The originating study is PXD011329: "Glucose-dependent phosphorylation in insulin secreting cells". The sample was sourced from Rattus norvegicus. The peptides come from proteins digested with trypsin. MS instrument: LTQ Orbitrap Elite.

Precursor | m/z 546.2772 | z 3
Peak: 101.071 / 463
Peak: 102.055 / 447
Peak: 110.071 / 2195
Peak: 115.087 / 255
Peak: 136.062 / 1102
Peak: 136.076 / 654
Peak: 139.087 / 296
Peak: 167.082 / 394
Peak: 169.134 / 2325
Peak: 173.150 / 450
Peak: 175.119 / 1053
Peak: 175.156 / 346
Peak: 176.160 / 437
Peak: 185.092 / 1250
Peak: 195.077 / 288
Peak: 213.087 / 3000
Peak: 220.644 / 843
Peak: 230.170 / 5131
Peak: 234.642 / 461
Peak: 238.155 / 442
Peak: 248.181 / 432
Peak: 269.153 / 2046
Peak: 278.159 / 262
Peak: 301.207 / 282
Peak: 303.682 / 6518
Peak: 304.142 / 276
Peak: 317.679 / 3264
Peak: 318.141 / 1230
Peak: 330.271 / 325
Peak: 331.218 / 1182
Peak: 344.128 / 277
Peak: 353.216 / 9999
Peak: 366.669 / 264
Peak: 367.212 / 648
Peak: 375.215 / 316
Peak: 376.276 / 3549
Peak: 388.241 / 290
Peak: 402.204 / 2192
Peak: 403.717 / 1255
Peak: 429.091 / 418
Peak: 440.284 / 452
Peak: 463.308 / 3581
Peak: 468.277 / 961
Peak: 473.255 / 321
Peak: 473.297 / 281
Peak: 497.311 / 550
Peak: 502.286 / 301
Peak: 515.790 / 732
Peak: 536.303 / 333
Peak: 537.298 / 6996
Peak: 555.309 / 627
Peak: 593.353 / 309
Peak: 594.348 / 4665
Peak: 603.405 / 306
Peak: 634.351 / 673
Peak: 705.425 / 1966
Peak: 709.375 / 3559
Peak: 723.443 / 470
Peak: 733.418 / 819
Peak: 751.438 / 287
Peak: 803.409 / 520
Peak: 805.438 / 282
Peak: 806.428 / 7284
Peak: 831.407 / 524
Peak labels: 376.276 is y1 | 463.308 is y2 | 594.348 is y3 | 709.375 is y4 | 806.428 is y5 | 403.717 is y5^2 | 331.218 is b1 | 468.277 is b2 | 234.642 is b2^2 | 318.141 is b3^2 | 366.669 is b4^2 | 537.298 is b3-H3PO4 | 269.153 is b3-H3PO4^2 | 634.351 is b4-H3PO4 | 317.679 is b4-H3PO4^2 | 733.418 is b5-H3PO4 | 367.212 is b5-H3PO4^2 | 473.255 is b7-H3PO4^2 | 440.284 is a2 | 185.092 is internal PD-CO | 213.087 is internal PD | 344.128 is internal PDM | 110.071 is H immonium | 230.170 is whole tag
Candidate: (+229.16)-THS(+79.97)PVPDMSK(+229.16)
How sure: very strong
PTMs: a TMT 6/10/11-plex tag on the N-terminus, phosphorylation on S3 and a TMT 6/10/11-plex tag on K10 | Monoisotopic mass: 1635.8097 Da | Share of listed intensity explained: 59% | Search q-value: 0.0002 | Precursor neutral mass: 1635.810 Da | Order not fixed by the main ion series: none